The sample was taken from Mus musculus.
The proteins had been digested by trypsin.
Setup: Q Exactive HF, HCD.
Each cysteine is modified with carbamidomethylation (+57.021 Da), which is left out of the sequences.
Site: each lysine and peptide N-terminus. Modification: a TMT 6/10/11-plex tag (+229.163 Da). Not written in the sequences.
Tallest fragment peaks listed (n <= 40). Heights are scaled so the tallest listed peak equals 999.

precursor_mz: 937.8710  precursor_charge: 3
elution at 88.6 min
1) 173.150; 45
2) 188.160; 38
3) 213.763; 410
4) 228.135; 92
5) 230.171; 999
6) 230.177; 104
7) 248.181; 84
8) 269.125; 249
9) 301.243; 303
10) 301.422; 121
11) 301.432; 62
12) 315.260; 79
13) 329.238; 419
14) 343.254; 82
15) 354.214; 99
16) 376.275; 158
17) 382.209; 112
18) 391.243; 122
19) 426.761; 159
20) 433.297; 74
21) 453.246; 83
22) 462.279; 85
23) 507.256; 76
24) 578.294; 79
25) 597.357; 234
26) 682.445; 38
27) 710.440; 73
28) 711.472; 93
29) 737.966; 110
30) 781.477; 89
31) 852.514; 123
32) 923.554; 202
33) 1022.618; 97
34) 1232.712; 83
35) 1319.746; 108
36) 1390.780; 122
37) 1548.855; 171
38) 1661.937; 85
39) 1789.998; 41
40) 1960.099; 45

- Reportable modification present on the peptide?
  No reportable modification.

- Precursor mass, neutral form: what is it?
  Neutral mass: 2810.591 Da; formula: (m/z − 1.00728) × 3.

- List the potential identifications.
  VPGNLAAAVQLSAASATSSASPVRK (probable, 90%)

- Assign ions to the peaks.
  internal NL (228.135), whole tag (230.171), internal PGN (269.125), a1 (301.243), b1 (329.238), y1 (376.275), internal PGNL (382.209), internal PGNLA (453.246), b4 (597.357), a5 (682.445), b5 (710.440), y4-NH3 (711.472), b6 (781.477), b7 (852.514), b8 (923.554), b9 (1022.618), y10 (1232.712), y11 (1319.746), y12 (1390.780), y14 (1548.855), y15 (1661.937), y16 (1789.998), y18 (1960.099)